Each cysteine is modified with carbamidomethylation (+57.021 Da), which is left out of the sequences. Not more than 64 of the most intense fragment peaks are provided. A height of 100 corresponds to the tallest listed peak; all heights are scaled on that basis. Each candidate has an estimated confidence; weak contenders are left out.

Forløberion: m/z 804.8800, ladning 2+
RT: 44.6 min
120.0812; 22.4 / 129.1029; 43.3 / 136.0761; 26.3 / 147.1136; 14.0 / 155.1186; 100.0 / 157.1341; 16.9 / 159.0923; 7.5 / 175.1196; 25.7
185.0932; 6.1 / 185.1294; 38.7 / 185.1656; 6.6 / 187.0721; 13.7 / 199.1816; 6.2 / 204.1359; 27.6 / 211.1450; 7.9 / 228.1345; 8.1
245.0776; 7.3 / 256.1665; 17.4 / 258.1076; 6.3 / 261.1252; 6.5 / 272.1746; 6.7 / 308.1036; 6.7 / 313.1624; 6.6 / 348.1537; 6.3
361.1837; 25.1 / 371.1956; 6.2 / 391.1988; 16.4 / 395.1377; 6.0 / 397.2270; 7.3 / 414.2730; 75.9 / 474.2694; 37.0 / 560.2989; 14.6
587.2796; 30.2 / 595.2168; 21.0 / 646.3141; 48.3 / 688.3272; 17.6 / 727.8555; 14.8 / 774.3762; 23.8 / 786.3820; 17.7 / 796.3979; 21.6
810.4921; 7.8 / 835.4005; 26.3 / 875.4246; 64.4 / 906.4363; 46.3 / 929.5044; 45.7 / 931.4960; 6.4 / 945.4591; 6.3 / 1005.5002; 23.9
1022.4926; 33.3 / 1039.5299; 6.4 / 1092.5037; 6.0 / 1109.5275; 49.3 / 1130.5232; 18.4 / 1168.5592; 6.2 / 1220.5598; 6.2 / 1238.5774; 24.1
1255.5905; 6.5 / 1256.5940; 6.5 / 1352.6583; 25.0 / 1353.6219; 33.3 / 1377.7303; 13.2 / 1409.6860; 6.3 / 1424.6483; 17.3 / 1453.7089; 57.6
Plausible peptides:
* IAADESFTQGDLGER | 99%
Explained intensity: 33% | Precursor neutral mass: 1607.745 Da
Fragment ions: 120.0812: immonium F; 157.1341: a2; 175.1196: y1; 185.1294: b2; 256.1665: b3; 258.1076: internal-AAD; 361.1837: y3; 371.1956: b4; 474.2694: y4; 646.3141: y6; 774.3762: y7; 875.4246: y8; 1022.4926: y9; 1092.5037: y10-NH3; 1109.5275: y10; 1220.5598: y11-H2O; 1238.5774: y11

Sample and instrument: Sample species: Homo sapiens. Peptides were fragmented with HCD.